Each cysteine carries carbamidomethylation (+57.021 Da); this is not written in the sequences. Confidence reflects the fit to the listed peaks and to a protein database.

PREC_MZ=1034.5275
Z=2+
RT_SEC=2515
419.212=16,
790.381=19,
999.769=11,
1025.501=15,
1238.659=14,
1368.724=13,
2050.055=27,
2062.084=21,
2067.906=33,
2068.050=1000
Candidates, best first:
#1 SGTIQDVEHVVILMQENR (confidence 60%)
Matched peaks: y6 790.381 | y10 1238.659 | p 2068.050

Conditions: The material is from Caulobacter vibrioides NA1000. Conditions of this sample: strain: NA1000; material: whole cells. The proteins were cleaved with trypsin. Acquired on timsTOF Pro.